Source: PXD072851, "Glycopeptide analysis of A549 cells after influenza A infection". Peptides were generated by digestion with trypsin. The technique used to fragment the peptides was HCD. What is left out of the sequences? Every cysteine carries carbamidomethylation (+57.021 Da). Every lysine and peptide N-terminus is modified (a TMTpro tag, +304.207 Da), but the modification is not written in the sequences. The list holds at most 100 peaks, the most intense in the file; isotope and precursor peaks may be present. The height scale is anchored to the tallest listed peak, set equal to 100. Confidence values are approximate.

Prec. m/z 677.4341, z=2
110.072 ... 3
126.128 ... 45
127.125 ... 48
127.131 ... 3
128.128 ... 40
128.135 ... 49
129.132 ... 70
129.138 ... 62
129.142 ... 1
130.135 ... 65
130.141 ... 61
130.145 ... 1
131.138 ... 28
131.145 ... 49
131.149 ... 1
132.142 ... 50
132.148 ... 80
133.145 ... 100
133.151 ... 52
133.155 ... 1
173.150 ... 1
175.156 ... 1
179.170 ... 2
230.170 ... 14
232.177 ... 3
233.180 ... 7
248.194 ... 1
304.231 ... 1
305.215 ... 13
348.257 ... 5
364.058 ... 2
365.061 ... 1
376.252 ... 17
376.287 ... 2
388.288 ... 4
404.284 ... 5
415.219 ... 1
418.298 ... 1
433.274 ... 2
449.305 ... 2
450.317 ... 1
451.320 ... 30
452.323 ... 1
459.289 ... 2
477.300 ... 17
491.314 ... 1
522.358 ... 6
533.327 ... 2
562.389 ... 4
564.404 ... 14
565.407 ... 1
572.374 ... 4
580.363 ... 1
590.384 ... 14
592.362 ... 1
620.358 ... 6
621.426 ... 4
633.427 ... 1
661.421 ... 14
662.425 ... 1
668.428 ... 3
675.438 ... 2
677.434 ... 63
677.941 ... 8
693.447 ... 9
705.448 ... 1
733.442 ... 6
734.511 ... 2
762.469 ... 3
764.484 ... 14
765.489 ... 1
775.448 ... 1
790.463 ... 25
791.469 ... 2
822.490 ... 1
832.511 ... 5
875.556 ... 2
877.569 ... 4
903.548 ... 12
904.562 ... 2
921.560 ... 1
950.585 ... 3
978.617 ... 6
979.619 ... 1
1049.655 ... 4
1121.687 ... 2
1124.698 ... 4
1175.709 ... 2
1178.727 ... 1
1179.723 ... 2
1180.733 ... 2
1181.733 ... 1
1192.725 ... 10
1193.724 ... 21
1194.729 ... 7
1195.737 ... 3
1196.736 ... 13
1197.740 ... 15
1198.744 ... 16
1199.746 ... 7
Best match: VSEIVAK - very strong, 99%
Monoisotopic mass: 1352.8524 Da; Intensity explained: 75%; Backbone bonds with an ion: 6 of 6; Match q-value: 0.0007; Protein's organism: Homo sapiens; Order taken from the database: none
Interpreted peaks: 126.128: reporter ion, 127.125: reporter ion, 127.131: reporter ion, 128.128: reporter ion, 128.135: reporter ion, 129.132: reporter ion, 129.138: reporter ion, 129.142: reporter ion, 130.135: reporter ion, 130.141: reporter ion, 130.145: reporter ion, 131.138: reporter ion, 131.145: reporter ion, 131.149: reporter ion, 132.142: reporter ion, 132.148: reporter ion, 133.145: reporter ion, 133.151: reporter ion, 133.155: reporter ion, 305.215: cleaved tag, 376.287: a1, 404.284: b1, 451.320: y1, 452.323: y1 M+1, 491.314: b2, 522.358: y2, 592.362: a3, 620.358: b3, 621.426: y3, 668.428: precursor-H2O^2, 677.434: precursor^2, 677.941: precursor^2 M+1, 705.448: a4, 733.442: b4, 734.511: y4, 832.511: b5, 875.556: a6, 903.548: b6, 950.585: y6